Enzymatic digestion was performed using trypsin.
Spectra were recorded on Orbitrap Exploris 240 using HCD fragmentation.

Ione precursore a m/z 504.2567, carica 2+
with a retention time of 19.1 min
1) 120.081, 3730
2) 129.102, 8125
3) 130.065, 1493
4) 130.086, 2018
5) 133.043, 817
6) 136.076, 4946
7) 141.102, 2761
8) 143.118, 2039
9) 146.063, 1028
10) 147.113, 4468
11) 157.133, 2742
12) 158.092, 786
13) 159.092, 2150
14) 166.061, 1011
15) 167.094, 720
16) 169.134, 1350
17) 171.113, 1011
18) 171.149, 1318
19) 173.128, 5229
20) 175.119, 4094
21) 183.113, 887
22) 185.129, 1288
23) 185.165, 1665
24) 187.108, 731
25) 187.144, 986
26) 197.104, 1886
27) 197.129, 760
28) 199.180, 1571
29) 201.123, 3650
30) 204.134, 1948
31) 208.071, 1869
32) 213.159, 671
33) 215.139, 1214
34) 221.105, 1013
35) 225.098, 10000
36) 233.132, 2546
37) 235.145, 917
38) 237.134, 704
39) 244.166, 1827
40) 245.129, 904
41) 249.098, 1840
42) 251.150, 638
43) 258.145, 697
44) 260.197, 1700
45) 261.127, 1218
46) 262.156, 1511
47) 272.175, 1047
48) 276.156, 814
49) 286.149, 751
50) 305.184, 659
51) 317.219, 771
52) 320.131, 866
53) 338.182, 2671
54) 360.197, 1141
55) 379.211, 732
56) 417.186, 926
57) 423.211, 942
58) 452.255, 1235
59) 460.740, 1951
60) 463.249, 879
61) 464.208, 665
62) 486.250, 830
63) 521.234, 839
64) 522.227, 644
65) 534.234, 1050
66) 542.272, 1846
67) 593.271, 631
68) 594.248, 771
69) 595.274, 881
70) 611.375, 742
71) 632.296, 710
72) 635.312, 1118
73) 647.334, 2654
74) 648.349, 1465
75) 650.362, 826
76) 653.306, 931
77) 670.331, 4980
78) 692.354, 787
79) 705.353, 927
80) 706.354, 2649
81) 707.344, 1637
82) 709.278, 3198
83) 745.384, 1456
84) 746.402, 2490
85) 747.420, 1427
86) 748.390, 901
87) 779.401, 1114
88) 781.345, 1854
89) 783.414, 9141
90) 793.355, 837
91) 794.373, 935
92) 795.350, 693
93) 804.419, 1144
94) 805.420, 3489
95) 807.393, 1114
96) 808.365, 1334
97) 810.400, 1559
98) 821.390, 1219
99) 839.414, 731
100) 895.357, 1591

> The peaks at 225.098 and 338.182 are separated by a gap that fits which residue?
Here the gap is 113.084, a match for leucine or isoleucine (L/I) with its residue mass of 113.084.

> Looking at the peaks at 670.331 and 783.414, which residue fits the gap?
The observed gap, 113.083, agrees with the residue mass of leucine or isoleucine (L/I), 113.084.

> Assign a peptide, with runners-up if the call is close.
SHLQYFGR
Assignment confidence: secure, 99%

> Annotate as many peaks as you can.
mz,ion
120.08,Imm-F
136.08,Imm-Y
158.09,y1-NH3
175.12,y1
197.10,a2
225.10,b2
338.18,b3
379.21,y3
460.74,y7^2
542.27,y4
653.31,y5-NH3
670.33,y5
783.41,y6

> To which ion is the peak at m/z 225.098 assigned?
The ion at m/z 225.098 is b2, corresponding to the first 2 residues (SH), charge 1+.

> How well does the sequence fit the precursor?
Taking 504.2565 as the calculated m/z, the error equals +0.4 ppm.